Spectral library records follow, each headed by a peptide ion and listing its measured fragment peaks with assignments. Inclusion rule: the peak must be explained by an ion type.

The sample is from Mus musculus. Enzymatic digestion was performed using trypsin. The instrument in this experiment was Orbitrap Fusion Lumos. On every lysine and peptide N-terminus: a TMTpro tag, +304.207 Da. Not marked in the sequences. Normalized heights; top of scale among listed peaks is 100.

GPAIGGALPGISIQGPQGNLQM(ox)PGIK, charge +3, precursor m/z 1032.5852
(718.478,100%) <y4>
(941.573,88%) <b8>
(828.490,68%) <b7>
(451.320,47%) <y1>
(757.453,34%) <b6>
(643.409,27%) <b4>
(530.325,23%) <b3>
(700.431,17%) <b5>
(155.081,17%) <int(PG)>
(800.497,12%) <a7>
(268.165,11%) <int(LPG)>
(865.510,11%) <y5>
(913.576,11%) <a8>
(362.235,11%) <b1>
(305.214,9%) <intact tag>
(621.426,9%) <y3>
(1208.734,8%) <b11>
(355.197,8%) <int(PGIS)>
(502.331,7%) <a3>
(615.415,7%) <a4>
(596.338,7%) <int(PGISIQ)>
(1095.649,6%) <b10>
(564.404,5%) <y2>
(1536.904,4%) <b14>
Conf.: 99%

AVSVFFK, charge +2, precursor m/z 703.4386
(376.251,100%) <b1>
(451.319,80%) <y1>
(745.457,73%) <y3>
(598.388,68%) <y2>
(562.352,63%) <b3>
(475.320,60%) <b2>
(808.489,59%) <b5>
(661.420,56%) <b4>
(931.553,47%) <y5>
(305.214,42%) <intact tag>
(1030.624,23%) <y6>
(643.410,22%) <b4-H2O>
(844.522,20%) <y4>
(633.425,20%) <a4>
(348.256,19%) <a1>
(955.562,18%) <b6>
(447.326,14%) <a2>
(544.341,13%) <b3-H2O>
(120.082,12%) <immonium F>
Conf.: 99%

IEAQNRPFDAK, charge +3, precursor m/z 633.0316
(522.356,100%) <y2>
(1375.727,97%) <b9>
(881.502,82%) <y5>
(418.298,44%) <b1>
(305.214,42%) <intact tag>
(547.341,41%) <b2>
(1479.786,38%) <y10>
(451.319,35%) <y1>
(1016.579,34%) <b6>
(618.377,30%) <b3>
(1350.743,29%) <y9>
(390.303,24%) <a1>
(746.436,24%) <b4>
(637.381,12%) <y3>
Conf.: 99%

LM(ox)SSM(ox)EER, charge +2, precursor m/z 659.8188
(304.161,100%) <y2>
(175.119,73%) <y1>
(418.298,52%) <b1>
(390.303,49%) <a1>
(305.214,26%) <intact tag>
(951.472,17%) <b6-CH4SO>
(690.303,16%) <y6-CH4SO>
(675.398,15%) <b4-CH4SO>
(158.092,14%) <y1-NH3>
(501.335,14%) <b2-CH4SO>
(565.333,14%) <b2>
(603.272,13%) <y5-CH4SO>
(433.204,13%) <y3>
(287.134,12%) <y2-NH3>
Conf.: 99%

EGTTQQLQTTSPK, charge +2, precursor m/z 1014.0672
(548.372,100%) <y2>
(434.256,44%) <b1>
(949.489,43%) <b6>
(635.403,28%) <y3>
(1062.570,27%) <b7>
(821.431,23%) <b5>
(1190.631,21%) <b8>
(451.319,20%) <y1>
(837.499,19%) <y5>
(305.214,19%) <intact tag>
(592.325,17%) <b3>
(693.373,15%) <b4>
(736.452,12%) <y4>
(406.261,11%) <a1>
(1078.639,10%) <y7>
(1291.676,9%) <b9>
(921.494,9%) <a6>
(491.278,7%) <b2>
(803.421,6%) <b5-H2O>
(793.433,6%) <a5>
(1374.713,6%) <b10-H2O>
(1392.729,6%) <b10>
Conf.: 99%

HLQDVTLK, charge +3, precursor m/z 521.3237
(798.442,100%) <b4>
(442.273,68%) <b1>
(451.319,52%) <y1>
(665.451,38%) <y3>
(555.357,34%) <b2>
(564.404,33%) <y2>
(683.416,27%) <b3>
(414.278,17%) <a1>
(980.548,12%) <b6-H2O>
(781.417,12%) <b4-NH3>
(869.516,12%) <a5>
(879.546,8%) <y5>
(244.093,8%) <int(QD)>
(305.214,7%) <intact tag>
(764.519,7%) <y4>
(897.511,6%) <b5>
(655.421,6%) <a3>
(527.362,6%) <a2>
(357.177,5%) <int(LQD)>
(998.558,3%) <b6>
(242.150,3%) <int(LQ)>
(647.440,2%) <y3-H2O>
(390.719,2%) <b4-H2O++>
(110.071,2%) <immonium H>
Conf.: 99%